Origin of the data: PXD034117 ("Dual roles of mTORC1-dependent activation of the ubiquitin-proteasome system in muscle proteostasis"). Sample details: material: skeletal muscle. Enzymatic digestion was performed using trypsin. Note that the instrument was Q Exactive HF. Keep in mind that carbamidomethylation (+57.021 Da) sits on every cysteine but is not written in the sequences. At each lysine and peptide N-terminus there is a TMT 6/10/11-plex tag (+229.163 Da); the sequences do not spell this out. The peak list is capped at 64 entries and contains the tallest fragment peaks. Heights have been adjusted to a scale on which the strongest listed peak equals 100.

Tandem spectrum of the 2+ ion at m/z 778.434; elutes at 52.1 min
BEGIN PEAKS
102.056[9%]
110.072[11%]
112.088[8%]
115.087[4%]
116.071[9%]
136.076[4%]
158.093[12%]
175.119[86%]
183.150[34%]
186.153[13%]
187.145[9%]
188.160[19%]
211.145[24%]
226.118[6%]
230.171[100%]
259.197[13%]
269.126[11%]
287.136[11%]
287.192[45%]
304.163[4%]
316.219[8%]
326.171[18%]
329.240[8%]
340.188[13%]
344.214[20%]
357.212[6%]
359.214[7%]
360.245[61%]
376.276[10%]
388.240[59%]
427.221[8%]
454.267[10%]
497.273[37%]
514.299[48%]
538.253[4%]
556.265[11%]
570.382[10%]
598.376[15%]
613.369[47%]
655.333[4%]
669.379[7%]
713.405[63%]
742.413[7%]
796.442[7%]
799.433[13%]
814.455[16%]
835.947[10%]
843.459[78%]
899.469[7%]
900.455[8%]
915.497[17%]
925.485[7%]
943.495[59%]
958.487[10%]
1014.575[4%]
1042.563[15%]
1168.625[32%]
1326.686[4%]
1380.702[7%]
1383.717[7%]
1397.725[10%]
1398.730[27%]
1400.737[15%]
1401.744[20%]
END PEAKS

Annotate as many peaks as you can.
102.06: E immonium
112.09: R-NH3 immonium
158.09: y1-NH3
175.12: y1
183.15: PL-CO internal
211.15: PL internal
230.17: cleaved tag
259.20: a1
287.14: y2-NH3
287.19: b1
304.16: y2
326.17: PLD internal
340.19: PLE internal
360.25: a2
388.24: b2
427.22: TPLD internal
497.27: y4-NH3
514.30: y4
556.27: PLDTE internal
570.38: a4
598.38: b4
613.37: y5
655.33: PLDTEV internal
713.41: b5
742.41: y6
796.44: b6-H2O
814.46: b6
843.46: y7
915.50: a7
925.49: b7-H2O
943.50: b7
958.49: y8
1014.58: a8
1042.56: b8
1168.63: y10

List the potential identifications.
GTPLDTEVPLER [confident, 99%]

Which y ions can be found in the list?
y1, y2, y4, y5, y6, y7, y8 and y10.